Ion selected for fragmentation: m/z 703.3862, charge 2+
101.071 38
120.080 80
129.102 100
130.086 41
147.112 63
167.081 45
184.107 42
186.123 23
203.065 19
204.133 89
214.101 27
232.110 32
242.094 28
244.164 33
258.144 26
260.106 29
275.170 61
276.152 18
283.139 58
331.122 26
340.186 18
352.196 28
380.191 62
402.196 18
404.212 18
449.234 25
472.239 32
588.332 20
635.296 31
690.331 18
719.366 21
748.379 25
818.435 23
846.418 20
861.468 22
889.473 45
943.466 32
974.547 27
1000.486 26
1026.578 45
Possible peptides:
* PPGQPIEVALEAGK, 99%
Mods: none | Elemental formula: C63H104N16O20 | Theoretical neutral mass: 1404.7613 Da | Error: -2.4 ppm | Bond coverage: 8 of 13 | Neutral mass: 1404.758 Da | Specificity: one end was not made by the enzyme
Fragment assignments:
101.071 38 Q immonium
120.080 80 ?
129.102 100 y(1)-H2O
130.086 41 y(1)-NH3
147.112 63 y(1)
167.081 45 ?
184.107 42 ?
186.123 23 y(2)-H2O
203.065 19 ?
204.133 89 y(2)
214.101 27 ?
232.110 32 ?
242.094 28 ?
244.164 33 ?
258.144 26 y(3)-NH3
260.106 29 ?
275.170 61 y(3)
276.152 18 ?
283.139 58 int. PGQ
331.122 26 ?
340.186 18 int. PIE
352.196 28 a(4)
380.191 62 b(4)
402.196 18 ?
404.212 18 y(4)
449.234 25 ?
472.239 32 ?
588.332 20 y(6)
635.296 31 ?
690.331 18 ?
719.366 21 b(7)
748.379 25 ?
818.435 23 b(8)
846.418 20 ?
861.468 22 ?
889.473 45 b(9)
943.466 32 ?
974.547 27 ?
1000.486 26 ?
1026.578 45 y(10)

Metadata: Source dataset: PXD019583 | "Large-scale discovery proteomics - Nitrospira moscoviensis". Sample from Nitrospira moscoviensis. Sample conditions: run type: fraction series; strain: M-1; genome: NZ_CP011801.1; material: cells; medium: NOB mineral salts medium with nitrite; setting: membrane bioreactor, steady state; extract: soluble protein fraction, high pH reversed-phase fractionated; fraction: high pH fraction 3. Cleaved with trypsin. Measurements were performed with Q Exactive as the instrument.